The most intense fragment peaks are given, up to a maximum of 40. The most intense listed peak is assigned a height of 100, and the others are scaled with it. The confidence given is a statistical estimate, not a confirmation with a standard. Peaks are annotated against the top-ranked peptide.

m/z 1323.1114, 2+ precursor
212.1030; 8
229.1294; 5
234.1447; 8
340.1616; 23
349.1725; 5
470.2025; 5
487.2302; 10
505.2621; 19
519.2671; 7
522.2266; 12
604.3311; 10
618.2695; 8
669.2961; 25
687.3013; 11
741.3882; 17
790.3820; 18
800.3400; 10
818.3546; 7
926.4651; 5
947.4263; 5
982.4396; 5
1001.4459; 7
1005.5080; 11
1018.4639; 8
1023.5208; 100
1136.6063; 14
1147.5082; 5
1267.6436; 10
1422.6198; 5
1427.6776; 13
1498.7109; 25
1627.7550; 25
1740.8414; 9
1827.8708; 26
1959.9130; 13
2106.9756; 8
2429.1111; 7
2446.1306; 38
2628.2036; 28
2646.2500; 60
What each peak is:
  234.1447 y_2 +SK
  349.1725 y_3 +D
  505.2621 y_5 +GV
  604.3311 y_6 +V
  741.3882 y_7 +H
  926.4651 y_9 +GQ
  1023.5208 y_10 +P
  1136.6063 y_11 +L
  1267.6436 y_12 +M
  1427.6776 y_13 +C[Carbamidomethyl]
  1498.7109 y_14 +A
  1627.7550 y_15 +E
  1740.8414 y_16 +L
  1827.8708 y_17 +S
  818.3546 b_7
  1018.4639 b_9 +SL
  1147.5082 b_10 +E
  1005.5080 y_10-H2O
  522.2266 b_5-H2O
  669.2961 b_6-H2O
  800.3400 b_7-H2O
  1001.4459 b_9-NH3
  212.1030 int(PN)
  340.1616 int(PNQ)
  487.2302 int(PNQF)
  519.2671 int(PGQHV)
  618.2695 int(PNQFM)
Leading candidate: EAPNQFMSLEAC[Carbamidomethyl]MLPGQHVGVDSK - 99%
Elemental formula: C112H177N31O37S3; Theoretical neutral mass: 2644.2084 Da; Error: -0.0 ppm; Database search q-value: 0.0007; Protein's organism: Nematostella vectensis; Observed mass: 2644.208 Da; Residues the ladder does not order: E1-M7, G16-Q17, G20-V21, S23-K24

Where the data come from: Biological source: Nematostella vectensis. For digestion, trypsin was used. For these measurements the instrument was Q Exactive. Peaks come from MaxQuant's processed lists, in which most multiply charged fragments are given as 1+.